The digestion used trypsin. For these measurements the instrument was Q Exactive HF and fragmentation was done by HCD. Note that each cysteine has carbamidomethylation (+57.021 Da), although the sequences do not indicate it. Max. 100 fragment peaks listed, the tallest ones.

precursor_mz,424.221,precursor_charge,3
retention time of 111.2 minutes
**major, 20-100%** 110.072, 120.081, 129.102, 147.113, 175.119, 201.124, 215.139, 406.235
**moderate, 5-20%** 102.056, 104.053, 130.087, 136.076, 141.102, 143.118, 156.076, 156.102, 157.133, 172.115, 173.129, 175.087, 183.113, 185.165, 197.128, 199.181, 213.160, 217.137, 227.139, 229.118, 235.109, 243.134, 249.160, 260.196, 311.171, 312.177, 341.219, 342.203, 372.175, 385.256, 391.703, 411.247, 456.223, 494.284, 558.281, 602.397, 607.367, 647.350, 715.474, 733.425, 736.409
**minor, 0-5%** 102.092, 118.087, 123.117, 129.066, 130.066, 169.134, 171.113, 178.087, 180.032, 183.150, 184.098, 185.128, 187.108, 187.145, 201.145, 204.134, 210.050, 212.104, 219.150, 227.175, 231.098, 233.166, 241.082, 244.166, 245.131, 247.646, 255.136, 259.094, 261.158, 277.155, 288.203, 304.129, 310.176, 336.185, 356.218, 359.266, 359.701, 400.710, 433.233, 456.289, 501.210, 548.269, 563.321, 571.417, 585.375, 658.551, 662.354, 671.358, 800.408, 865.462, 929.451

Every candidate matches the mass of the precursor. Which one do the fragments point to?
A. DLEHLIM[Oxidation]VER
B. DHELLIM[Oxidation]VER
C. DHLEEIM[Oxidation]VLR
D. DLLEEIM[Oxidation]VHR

Answer: D
Totals of matched b and y ions: 2 for A, 1 for B, 2 for C and 10 for D.

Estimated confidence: 0.99
What each peak is:
| m/z | ion |
|---|---|
| 201.124 | a(2) |
| 110.072 | imm(H) |
| 175.119 | y(1) |
| 229.118 | b(2) |
| 494.284 | y(4)-CH4SO |
| 104.053 | imm(M) |
| 312.177 | y(2) |
| 102.056 | imm(E) |
| 456.223 | y(7)-H2O^2+ |
| 411.247 | y(3) |
| 736.409 | y(6)-CH4SO |
| 558.281 | y(4) |
| 342.203 | b(3) |
| 372.175 | LEE internal |
| 607.367 | y(5)-CH4SO |
| 391.703 | y(6)-H2O^2+ |
| 800.408 | y(6) |
| 336.185 | y(5)^2+ |
| 356.218 | LLE internal |
| 929.451 | y(7) |
| 400.710 | y(6)^2+ |